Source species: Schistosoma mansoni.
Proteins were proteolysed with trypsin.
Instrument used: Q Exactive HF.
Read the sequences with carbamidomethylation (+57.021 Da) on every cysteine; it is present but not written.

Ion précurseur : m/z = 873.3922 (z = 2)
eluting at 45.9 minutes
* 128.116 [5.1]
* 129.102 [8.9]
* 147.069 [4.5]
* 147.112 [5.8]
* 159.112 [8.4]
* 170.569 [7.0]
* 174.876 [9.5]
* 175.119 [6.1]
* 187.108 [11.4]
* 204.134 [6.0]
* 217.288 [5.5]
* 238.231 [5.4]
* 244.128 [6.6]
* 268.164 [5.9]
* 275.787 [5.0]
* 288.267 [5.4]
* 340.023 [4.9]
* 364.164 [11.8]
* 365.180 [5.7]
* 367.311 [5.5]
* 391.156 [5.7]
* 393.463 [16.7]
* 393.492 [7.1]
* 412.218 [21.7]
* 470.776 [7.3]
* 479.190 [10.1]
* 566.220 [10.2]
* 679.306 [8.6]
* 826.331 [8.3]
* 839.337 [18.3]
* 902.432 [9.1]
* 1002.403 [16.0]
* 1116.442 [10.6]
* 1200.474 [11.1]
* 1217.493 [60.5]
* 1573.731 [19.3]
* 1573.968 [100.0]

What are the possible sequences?
VSVSGVTNYCLSDCGK
Assignment confidence: 99%

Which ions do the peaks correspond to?
129.102 [y1-H2O] | 147.112 [y1] | 159.112 [a2] | 187.108 [b2] | 204.134 [y2] | 244.128 [int. VSG] | 268.164 [b3-H2O] | 364.164 [y3] | 412.218 [b5-H2O] | 479.190 [y4] | 566.220 [y5] | 679.306 [y6] | 839.337 [y7] | 1002.403 [y8] | 1116.442 [y9] | 1200.474 [y10-NH3] | 1217.493 [y10]

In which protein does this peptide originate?
Dipeptidyl-peptidase 9 (S09 family) (A0A5K4ELC1), residues 117 to 132; it is shared, with other genes numbering 2.

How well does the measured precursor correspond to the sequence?
From the calculated m/z, 873.3953, an error of -3.5 ppm follows.